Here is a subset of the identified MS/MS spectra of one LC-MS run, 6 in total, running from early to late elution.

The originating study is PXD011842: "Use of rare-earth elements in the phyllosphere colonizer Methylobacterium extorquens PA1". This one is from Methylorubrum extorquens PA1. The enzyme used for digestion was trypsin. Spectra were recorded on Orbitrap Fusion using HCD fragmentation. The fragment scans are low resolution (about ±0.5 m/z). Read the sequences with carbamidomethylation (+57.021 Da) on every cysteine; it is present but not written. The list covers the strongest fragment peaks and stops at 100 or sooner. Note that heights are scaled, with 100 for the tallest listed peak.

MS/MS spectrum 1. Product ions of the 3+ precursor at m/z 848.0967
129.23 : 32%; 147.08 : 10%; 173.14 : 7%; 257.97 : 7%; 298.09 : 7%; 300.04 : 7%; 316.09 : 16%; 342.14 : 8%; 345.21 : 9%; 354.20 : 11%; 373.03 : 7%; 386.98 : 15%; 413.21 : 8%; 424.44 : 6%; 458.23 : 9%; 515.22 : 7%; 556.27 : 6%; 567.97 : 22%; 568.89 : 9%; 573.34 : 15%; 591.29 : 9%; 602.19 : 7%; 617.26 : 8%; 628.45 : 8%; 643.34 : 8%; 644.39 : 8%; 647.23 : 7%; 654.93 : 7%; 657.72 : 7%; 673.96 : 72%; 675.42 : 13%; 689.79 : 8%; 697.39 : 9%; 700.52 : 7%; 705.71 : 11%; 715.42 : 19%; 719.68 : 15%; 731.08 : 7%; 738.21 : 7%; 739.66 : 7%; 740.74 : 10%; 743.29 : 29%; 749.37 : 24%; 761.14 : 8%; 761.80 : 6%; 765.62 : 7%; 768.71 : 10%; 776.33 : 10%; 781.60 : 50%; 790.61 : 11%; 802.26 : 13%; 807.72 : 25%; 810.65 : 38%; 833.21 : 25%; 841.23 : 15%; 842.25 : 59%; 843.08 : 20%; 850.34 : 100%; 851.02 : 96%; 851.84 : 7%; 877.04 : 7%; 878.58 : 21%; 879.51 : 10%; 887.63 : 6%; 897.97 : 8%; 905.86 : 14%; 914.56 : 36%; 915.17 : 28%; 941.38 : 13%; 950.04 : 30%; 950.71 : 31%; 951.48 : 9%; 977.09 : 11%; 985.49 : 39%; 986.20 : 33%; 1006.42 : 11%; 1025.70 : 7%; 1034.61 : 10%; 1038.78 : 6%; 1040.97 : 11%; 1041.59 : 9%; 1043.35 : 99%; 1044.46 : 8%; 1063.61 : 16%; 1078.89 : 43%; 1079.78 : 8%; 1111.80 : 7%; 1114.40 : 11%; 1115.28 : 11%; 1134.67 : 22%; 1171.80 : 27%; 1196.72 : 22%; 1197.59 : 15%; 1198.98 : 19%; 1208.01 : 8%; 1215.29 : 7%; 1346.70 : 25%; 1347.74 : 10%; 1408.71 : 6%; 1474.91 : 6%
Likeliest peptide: LSDAADAAKPGAKPDAGKESAGASASAK, confident, 99%
Matched intensity: 60%
Bonds covered: 19 of 27
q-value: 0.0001
Taxon: Methylorubrum extorquens
Neutral mass: 2541.268 Da
Ions assigned:
m/z 850.34: y19 2+
m/z 1043.35: y23 2+
m/z 673.96: y15 2+
m/z 842.25: precursor-H2O 3+
m/z 781.60: y26 3+
m/z 1078.89: y24 2+
m/z 985.49: y22 2+
m/z 810.65: y27 3+
m/z 914.56: y20 2+
m/z 129.23: y1-H2O
m/z 950.04: y21 2+
m/z 743.29: y25 3+
m/z 1171.80: y26 2+
m/z 833.21: b18 2+
m/z 1346.70: y15
m/z 749.37: y9
m/z 1196.72: b13
m/z 1134.67: y13
m/z 878.58: y10
m/z 1198.98: b27 2+
m/z 715.42: b8
m/z 316.09: b3
m/z 1063.61: y12
m/z 1197.59: b13 iso1
m/z 573.34: b6
m/z 719.68: y24 3+
m/z 802.26: y18 2+
m/z 1040.97: b23 2+
m/z 1114.40: y25 2+
m/z 740.74: b16 2+
m/z 879.51: y10 iso1
m/z 1347.74: y15 iso1
m/z 147.08: y1
m/z 458.23: b5
m/z 697.39: b8-H2O
m/z 591.29: y7
m/z 1215.29: y27 2+
m/z 173.14: a2
m/z 738.21: y16 2+
m/z 657.72: y22 3+
m/z 1408.71: b15
m/z 1474.91: y16

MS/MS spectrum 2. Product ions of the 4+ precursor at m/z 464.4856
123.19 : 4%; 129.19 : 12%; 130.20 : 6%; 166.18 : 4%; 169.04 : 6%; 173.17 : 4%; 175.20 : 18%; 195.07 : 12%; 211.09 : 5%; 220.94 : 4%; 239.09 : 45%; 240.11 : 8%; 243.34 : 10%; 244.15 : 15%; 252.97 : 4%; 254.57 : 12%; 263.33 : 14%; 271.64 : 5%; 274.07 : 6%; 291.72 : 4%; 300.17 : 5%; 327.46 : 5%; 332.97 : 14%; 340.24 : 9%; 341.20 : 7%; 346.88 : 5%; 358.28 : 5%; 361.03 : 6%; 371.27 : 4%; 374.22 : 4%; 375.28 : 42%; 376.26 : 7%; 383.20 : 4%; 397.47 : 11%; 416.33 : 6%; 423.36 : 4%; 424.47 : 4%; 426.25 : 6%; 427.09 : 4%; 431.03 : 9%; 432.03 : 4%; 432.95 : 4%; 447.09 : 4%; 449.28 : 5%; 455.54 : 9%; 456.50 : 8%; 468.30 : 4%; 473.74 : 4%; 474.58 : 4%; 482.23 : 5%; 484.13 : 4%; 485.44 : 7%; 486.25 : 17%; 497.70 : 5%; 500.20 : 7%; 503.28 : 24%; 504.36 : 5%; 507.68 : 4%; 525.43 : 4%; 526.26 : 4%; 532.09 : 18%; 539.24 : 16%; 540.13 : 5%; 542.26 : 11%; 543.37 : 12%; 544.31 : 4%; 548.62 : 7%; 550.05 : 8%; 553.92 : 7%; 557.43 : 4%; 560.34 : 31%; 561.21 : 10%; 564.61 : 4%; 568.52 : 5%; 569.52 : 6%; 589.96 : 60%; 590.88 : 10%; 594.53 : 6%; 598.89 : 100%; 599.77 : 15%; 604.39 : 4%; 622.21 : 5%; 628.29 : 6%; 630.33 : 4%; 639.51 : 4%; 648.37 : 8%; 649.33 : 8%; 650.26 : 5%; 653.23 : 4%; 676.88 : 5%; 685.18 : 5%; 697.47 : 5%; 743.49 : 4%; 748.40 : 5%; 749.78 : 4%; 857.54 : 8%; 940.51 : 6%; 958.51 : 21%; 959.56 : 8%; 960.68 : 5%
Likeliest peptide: THTCGAIRPSDVGQTVR, confident, 99%
Matched intensity: 51%
Bonds covered: 10 of 16
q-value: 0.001
Taxon: Methylorubrum extorquens
Neutral mass: 1853.913 Da
Ions assigned:
m/z 598.89: b11 2+
m/z 589.96: b11-H2O 2+
m/z 239.09: b2
m/z 375.28: y3
m/z 560.34: y5
m/z 503.28: y4
m/z 958.51: y9
m/z 175.20: y1
m/z 486.25: y4-NH3
m/z 539.24: b5-H2O
m/z 543.37: y5-NH3
m/z 542.26: y5-H2O
m/z 561.21: y5 iso1
m/z 340.24: b3
m/z 648.37: b12 2+
m/z 959.56: y9 iso1
m/z 376.26: y3 iso1
m/z 500.20: b4
m/z 628.29: b6
m/z 504.36: y4 iso1
m/z 211.09: a2
m/z 449.28: b8 2+
m/z 482.23: b4-H2O
m/z 540.13: b5-H2O iso1
m/z 676.88: b13 2+
m/z 544.31: y5-NH3 iso1

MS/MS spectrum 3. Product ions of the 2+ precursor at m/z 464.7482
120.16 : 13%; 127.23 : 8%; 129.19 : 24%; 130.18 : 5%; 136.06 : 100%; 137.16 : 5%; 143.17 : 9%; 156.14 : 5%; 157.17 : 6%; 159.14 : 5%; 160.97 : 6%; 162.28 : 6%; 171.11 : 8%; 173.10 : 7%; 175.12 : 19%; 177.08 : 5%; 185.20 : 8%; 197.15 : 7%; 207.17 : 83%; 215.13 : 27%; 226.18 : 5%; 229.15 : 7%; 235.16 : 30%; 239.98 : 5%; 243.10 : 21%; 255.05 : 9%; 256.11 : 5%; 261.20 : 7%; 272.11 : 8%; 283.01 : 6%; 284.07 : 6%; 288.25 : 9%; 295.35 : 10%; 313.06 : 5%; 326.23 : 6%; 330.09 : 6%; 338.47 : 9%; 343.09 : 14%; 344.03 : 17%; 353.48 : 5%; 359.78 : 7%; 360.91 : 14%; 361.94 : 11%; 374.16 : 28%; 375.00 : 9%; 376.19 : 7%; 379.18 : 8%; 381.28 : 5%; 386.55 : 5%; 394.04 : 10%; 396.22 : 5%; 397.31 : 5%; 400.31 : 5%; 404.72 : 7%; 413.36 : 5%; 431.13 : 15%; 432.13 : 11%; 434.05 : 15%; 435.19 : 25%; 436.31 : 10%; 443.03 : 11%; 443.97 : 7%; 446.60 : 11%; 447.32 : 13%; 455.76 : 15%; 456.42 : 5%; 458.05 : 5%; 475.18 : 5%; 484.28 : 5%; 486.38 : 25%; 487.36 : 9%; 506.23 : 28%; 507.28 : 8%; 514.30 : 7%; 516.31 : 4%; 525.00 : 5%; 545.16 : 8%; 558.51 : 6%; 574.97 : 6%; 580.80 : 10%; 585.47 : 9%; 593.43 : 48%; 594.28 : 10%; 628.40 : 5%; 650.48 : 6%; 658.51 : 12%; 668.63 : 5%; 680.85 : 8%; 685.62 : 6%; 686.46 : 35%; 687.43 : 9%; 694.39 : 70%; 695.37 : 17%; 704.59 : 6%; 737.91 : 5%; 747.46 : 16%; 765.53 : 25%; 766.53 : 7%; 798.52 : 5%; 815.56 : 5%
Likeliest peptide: YATSAFLR, confident, 99%
Matched intensity: 34%
Bonds covered: 7 of 7
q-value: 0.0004
Neutral mass: 927.482 Da
Ions assigned:
m/z 207.17: a2
m/z 694.39: y6
m/z 593.43: y5
m/z 235.16: b2
m/z 506.23: y4
m/z 765.53: y7
m/z 435.19: y3
m/z 175.12: y1
m/z 695.37: y6 iso1
m/z 747.46: y7-H2O
m/z 455.76: precursor-H2O 2+
m/z 120.16: imm(F)
m/z 594.28: y5 iso1
m/z 436.31: y3 iso1
m/z 288.25: y2
m/z 507.28: y4 iso1
m/z 766.53: y7 iso1

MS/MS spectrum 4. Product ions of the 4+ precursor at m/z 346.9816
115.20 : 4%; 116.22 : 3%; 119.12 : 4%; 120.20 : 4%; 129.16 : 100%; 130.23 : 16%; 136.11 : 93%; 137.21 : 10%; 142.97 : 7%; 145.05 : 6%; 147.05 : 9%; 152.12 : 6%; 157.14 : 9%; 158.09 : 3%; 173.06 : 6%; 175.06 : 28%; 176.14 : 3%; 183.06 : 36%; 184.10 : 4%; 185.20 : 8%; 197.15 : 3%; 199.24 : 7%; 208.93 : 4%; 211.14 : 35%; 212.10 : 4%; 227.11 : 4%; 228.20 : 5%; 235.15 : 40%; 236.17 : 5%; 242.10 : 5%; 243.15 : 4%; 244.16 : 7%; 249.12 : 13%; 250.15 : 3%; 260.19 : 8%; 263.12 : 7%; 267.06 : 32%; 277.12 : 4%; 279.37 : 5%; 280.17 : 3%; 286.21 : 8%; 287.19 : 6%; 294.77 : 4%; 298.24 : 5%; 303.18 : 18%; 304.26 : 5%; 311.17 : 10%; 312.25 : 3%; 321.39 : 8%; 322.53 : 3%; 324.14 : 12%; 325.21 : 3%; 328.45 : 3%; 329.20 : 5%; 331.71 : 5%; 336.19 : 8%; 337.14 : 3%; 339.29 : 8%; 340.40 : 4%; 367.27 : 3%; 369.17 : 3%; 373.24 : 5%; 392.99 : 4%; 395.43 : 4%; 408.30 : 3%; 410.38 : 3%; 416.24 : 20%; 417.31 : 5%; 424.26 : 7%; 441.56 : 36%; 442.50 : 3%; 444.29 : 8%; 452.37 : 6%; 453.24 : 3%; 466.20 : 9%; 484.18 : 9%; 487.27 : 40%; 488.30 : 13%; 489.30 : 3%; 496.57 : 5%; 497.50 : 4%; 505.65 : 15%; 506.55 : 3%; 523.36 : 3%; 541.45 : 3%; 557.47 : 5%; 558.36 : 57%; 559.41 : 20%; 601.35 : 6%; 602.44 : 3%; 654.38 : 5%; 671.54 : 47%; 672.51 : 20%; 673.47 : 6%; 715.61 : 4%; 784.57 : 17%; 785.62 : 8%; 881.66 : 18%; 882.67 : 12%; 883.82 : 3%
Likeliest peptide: IYVKPLLAALKR, confident, 99%
Matched intensity: 45%
Bonds covered: 10 of 11
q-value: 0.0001
Taxon: Methylorubrum extorquens
Neutral mass: 1383.897 Da
Ions assigned:
m/z 136.11: imm(Y)
m/z 558.36: y5
m/z 671.54: y6
m/z 487.27: y4
m/z 441.56: y8 2+
m/z 175.06: y1
m/z 672.51: y6 iso1
m/z 416.24: y3
m/z 559.41: y5 iso1
m/z 881.66: y8
m/z 303.18: y2
m/z 784.57: y7
m/z 505.65: y9 2+
m/z 249.12: a2
m/z 488.30: y4 iso1
m/z 882.67: y8 iso1
m/z 157.14: y1-H2O
m/z 336.19: y6 2+
m/z 286.21: y2-NH3
m/z 785.62: y7 iso1
m/z 601.35: b5
m/z 417.31: y3 iso1
m/z 277.12: b2

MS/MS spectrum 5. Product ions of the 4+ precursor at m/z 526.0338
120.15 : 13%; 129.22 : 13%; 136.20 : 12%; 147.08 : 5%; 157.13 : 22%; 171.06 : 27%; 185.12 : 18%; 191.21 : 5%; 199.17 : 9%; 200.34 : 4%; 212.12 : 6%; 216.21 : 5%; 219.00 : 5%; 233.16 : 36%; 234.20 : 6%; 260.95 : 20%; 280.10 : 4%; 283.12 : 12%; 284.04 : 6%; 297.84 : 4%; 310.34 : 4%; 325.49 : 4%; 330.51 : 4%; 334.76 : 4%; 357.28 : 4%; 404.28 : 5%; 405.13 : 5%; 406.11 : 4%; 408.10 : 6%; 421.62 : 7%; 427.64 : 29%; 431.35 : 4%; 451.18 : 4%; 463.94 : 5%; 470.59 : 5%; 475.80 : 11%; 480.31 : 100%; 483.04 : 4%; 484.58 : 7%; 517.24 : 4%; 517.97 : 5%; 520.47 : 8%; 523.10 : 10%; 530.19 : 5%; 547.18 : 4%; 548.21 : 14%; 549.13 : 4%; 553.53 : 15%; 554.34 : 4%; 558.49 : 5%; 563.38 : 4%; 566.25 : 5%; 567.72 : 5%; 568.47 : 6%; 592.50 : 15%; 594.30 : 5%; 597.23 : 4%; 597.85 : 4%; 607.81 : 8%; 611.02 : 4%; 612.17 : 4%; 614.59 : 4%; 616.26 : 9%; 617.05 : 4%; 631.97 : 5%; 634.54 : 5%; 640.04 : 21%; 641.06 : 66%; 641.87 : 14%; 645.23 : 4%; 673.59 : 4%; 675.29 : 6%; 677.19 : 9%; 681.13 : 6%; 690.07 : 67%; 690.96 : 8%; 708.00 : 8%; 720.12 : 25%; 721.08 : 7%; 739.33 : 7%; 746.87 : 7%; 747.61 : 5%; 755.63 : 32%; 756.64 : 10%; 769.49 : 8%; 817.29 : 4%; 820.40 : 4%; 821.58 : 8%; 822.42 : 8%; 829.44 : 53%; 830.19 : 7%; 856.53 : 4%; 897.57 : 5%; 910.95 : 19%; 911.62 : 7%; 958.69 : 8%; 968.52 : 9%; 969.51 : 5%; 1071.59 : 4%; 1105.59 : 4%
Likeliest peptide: LAPYFASAPSKAEAFKQFK, confident, 99%
Matched intensity: 38%
Bonds covered: 8 of 18
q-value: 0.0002
Neutral mass: 2100.106 Da
Ions assigned:
m/z 480.31: y13 3+
m/z 641.06: y11 2+
m/z 755.63: y14 2+
m/z 427.64: y11 3+
m/z 720.12: y13 2+
m/z 157.13: a2
m/z 640.04: y17 3+
m/z 910.95: y16 2+
m/z 185.12: b2
m/z 592.50: y10 2+ or b5
m/z 129.22: y1-H2O
m/z 120.15: imm(F)
m/z 136.20: imm(Y)
m/z 968.52: y8
m/z 821.58: b8
m/z 897.57: y7
m/z 147.08: y1
m/z 969.51: y8 iso1

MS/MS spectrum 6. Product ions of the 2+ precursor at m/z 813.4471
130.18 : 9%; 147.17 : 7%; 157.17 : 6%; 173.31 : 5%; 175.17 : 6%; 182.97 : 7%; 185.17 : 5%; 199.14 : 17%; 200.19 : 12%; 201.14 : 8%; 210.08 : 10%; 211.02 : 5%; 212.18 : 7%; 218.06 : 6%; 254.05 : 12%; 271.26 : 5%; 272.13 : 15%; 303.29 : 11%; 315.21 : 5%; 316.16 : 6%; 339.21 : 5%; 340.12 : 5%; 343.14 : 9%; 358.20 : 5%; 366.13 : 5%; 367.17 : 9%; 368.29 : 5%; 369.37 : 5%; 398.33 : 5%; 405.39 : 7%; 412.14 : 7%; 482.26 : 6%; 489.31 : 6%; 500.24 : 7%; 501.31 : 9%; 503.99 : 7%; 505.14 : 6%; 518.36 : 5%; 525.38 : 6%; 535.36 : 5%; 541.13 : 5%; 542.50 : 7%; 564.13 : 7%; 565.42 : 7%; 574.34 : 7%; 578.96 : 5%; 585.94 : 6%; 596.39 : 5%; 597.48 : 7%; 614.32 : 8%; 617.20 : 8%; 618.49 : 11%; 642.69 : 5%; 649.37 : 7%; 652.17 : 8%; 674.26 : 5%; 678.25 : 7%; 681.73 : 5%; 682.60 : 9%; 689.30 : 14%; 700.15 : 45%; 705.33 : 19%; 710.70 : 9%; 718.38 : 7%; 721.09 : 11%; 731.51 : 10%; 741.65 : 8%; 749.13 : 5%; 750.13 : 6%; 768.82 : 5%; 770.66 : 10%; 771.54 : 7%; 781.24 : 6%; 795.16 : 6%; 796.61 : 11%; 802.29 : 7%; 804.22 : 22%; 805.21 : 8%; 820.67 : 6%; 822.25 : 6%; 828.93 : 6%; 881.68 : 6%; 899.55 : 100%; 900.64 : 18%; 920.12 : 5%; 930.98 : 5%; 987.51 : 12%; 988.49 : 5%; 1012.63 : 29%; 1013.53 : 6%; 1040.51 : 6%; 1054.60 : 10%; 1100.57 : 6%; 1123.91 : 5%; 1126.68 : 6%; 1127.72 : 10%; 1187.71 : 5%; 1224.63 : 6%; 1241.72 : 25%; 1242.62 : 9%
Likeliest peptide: IASINDLPIAEADRK, confident, 99%
Matched intensity: 34%
Bonds covered: 11 of 14
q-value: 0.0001
Neutral mass: 1624.880 Da
Ions assigned:
m/z 899.55: y8
m/z 1012.63: y9
m/z 1241.72: y11
m/z 900.64: y8 iso1
m/z 272.13: b3
m/z 689.30: y6
m/z 618.49: y5
m/z 303.29: y2
m/z 1127.72: y10
m/z 367.17: b4-H2O
m/z 1242.62: y11 iso1
m/z 130.18: y1-NH3
m/z 614.32: b6
m/z 147.17: y1
m/z 1224.63: y11-NH3
m/z 489.31: y4
m/z 1013.53: y9 iso1
m/z 482.26: b5-NH3
m/z 157.17: a2
m/z 185.17: b2
m/z 596.39: b6-H2O